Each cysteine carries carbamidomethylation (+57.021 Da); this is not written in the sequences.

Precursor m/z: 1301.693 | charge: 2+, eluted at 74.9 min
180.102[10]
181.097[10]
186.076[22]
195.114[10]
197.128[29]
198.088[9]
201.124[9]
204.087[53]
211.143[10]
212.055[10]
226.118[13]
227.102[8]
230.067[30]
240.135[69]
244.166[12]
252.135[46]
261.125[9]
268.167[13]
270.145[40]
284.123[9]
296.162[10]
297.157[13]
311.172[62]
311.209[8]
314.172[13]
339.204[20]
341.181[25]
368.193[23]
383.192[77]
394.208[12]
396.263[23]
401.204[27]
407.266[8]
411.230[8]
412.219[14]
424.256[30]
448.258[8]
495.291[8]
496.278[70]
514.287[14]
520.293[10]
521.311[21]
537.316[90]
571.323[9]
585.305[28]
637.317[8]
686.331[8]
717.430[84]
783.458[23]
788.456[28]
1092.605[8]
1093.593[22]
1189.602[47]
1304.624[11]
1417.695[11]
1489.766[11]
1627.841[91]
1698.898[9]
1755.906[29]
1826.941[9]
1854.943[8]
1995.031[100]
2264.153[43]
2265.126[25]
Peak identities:
int GAP: 226.118
b3: 240.135
int PTA-H2O: 252.135
int APV: 268.167
int PTA: 270.145
int PAAG: 297.157
int APAA: 311.172
a4: 311.209
b4: 339.204
int TAPA: 341.181
int PAAGA: 368.193
y5-NH3: 520.293
y5: 537.316
y7: 783.458
y11: 1189.602
y12: 1304.624
y13: 1417.695
y15: 1627.841
y16: 1698.898
y17: 1755.906
y18: 1826.941
y20: 1995.031
y23: 2264.153
Proposed sequence: AAPVPTAPAAGAPLLDFGSDFVPPAPR
Certainty: 90%
Formula: C121H184N30O34
Theoretical neutral mass: 2601.3591 Da
Protein's organism: Felis catus
Neutral mass: 2601.371 Da
Order not fixed by the main ion series: A1-P3, P5-A7, P8-A9, P13-L14, F17-D20, F21-V22, P23-R27

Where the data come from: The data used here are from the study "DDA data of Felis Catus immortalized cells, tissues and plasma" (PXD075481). Organism of origin: Felis catus. Recorded for this sample: material: brain tissue; health: healthy. The enzyme used for digestion was trypsin. Spectra were recorded on Q Exactive HF using HCD fragmentation.